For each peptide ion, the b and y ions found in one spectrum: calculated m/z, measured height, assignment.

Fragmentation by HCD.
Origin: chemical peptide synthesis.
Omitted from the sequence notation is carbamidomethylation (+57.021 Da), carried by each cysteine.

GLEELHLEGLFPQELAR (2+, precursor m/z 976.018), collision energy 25
171.1128	7	b2
175.1190	16	y1
246.1561	10	y2
300.1554	7	b3
359.2401	9	y3
429.1980	20	b4
488.2827	5	y4
542.2820	16	b5
616.3413	3	y5
679.3409	67	b6
705.3804	66	y12^2
713.3940	100	y6
761.9225	25	y13^2
792.4250	80	b7
826.4437	16	y14^2
860.4625	61	y7
890.9650	13	y15^2
921.4677	70	b8
947.5071	3	y16^2
973.5466	14	y8
978.4891	16	b9
1030.5680	76	y9
1091.5731	44	b10
1159.6106	79	y10
1238.6416	43	b11
1272.6947	57	y11
1335.6943	1	b12
1409.7535	34	y12
1463.7529	1	b13
1522.8376	3	y13
1592.7955	3	b14
1705.8795	2	b15
1776.9166	4	b16

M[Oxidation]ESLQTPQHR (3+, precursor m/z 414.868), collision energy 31
156.5926	2	y2^2
175.1190	26	y1
269.1483	31	y4^2
277.0853	12	b2
312.1779	19	y2
319.6721	10	y5^2
364.1173	7	b3
440.2365	22	y3
477.2014	5	b4
483.7594	2	y8^2
537.2892	100	y4
605.2599	2	b5
638.3369	25	y5
766.3954	9	y6

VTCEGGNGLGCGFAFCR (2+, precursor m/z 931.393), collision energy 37
175.1190	44	y1
201.1234	5	b2
335.1496	28	y2
482.2180	33	y3
553.2551	36	y4
700.3235	17	y5
757.3450	36	y6
917.3757	28	y7
974.3971	100	y8
1087.4812	21	y9
1144.5027	55	y10
1258.5455	18	y11
1315.5670	30	y12
1372.5885	64	y13
1501.6311	7	y14